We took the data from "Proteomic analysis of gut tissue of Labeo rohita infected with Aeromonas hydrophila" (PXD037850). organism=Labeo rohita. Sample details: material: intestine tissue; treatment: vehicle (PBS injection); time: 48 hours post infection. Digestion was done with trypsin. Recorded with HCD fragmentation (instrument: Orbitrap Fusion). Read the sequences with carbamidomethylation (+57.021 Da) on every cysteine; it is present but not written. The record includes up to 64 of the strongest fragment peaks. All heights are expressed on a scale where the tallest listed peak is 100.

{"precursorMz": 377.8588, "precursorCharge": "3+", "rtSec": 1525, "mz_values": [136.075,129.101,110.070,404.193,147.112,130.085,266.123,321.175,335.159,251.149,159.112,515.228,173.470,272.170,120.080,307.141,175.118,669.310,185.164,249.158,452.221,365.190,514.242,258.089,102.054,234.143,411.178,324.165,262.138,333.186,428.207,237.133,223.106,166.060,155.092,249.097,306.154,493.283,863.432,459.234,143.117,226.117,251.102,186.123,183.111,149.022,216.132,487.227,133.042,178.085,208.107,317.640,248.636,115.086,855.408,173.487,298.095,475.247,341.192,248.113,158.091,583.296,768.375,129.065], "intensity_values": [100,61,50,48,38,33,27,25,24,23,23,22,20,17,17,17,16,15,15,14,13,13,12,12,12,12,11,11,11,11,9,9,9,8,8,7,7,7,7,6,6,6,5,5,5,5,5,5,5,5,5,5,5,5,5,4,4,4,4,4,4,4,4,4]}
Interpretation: LYSVHQPCK [0.99]
Monoisotopic mass: 1130.5543 Da | Precursor mass error: +0.3 ppm | Explained intensity: 63% | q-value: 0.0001 | Neutral mass: 1130.555 Da
Assignments: H immonium 110.070, y1-18 129.101, y1-17 130.085, C(cam) immonium 133.042, Y immonium 136.075, y1 147.112, internal YS-28 223.106, internal QP 226.117, internal VH 237.133, a2 249.158, internal YS 251.102, internal PC 258.089, internal HQ 266.123, internal SVH-18 306.154, y2 307.141, internal SVH 324.165, y5^2 335.159, internal VHQ 365.190, y3 404.193, y7^2 428.207, internal SVHQ 452.221, internal YSVH 487.227, y4-18 514.242, y4-17 515.228, y5 669.310, y6 768.375, y7 855.408